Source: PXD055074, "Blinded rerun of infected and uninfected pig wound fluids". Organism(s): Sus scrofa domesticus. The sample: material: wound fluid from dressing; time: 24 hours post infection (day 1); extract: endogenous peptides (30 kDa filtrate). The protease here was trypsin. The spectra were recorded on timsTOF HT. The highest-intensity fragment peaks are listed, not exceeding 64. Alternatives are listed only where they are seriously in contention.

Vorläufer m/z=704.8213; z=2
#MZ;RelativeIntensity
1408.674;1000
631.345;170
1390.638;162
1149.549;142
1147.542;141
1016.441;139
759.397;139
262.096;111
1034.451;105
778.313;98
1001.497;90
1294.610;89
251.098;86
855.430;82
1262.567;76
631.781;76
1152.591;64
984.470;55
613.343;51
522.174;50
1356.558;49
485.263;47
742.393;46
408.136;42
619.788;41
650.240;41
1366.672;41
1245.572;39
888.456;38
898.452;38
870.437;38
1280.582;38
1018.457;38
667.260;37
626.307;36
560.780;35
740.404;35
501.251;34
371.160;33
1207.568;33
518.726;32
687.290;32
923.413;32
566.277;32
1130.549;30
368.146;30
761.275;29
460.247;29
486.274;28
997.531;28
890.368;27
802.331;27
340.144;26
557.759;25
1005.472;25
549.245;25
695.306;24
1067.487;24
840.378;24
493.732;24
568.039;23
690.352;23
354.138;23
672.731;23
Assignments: {"y5": 631.345, "y6 +Q": 759.397, "y8 +NQ": 1001.497, "y8^2": 501.251, "y9 +E": 1130.549, "b3 +DYE": 408.136, "b4 +N": 522.174, "b5 +Q": 650.240, "b6 +Q": 778.313, "b8 +KQ": 1034.451, "b9 +L": 1147.542, "b10 +D": 1262.567, "b10^2": 631.781, "y7-NH3": 870.437, "y8-NH3": 984.470, "b6-NH3": 761.275, "b8-H2O": 1016.441, "a2": 251.098}
Possible identities:
1) DYENQQKQLDQ	99%
Modifications: none
Chemical formula: C58H89N17O24
Theoretical neutral mass: 1407.6266 Da
Bond coverage: 8 of 10
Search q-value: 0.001